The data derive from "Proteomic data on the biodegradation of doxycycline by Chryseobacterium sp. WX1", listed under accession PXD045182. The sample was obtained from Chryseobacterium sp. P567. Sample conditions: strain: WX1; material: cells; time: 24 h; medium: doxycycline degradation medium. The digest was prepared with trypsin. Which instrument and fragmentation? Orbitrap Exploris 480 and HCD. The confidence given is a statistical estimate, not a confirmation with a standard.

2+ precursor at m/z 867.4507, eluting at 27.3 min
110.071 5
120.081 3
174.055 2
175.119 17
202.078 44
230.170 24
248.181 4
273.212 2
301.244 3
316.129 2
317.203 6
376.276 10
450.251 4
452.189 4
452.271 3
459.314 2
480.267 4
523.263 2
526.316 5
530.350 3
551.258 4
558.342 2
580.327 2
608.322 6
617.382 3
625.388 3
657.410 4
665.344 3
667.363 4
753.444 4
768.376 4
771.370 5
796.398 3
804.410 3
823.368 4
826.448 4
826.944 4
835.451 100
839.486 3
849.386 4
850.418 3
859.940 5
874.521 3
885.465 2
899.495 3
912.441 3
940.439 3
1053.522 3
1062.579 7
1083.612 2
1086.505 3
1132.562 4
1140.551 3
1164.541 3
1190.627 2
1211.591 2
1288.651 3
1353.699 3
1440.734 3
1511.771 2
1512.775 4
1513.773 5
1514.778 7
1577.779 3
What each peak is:
  376.28 y1 +K(+229.16)
  317.20 b1 +(+229.16)-S
  480.27 b2 +Y
  608.32 b3 +Q
  665.34 b4 +G
  940.44 b7 +MGS
  1053.52 b8 +L
  1140.55 b9 +S
  1211.59 b10 +A
  459.31 y2-CH4SO
  530.35 y3-CH4SO
  617.38 y4-CH4SO
  874.52 y7-CH4SO
  1062.58 y9-CH4SO
  1353.70 y11-CH4SO
  452.27 a2
  580.33 a3
  912.44 a7
  835.45 parent-CH4SO^2
  230.17 whole tag
Match: (+229.16)-SYQGMGSLSAM(+15.99)K(+229.16)
Estimated confidence: 90%
Runners-up: none found
Modifications: a TMT 6/10/11-plex tag on the N-terminus, oxidation on M11 and a TMT 6/10/11-plex tag on K12
Neutral mass: 1732.887 Da
Residues the ladder does not order: M5-S7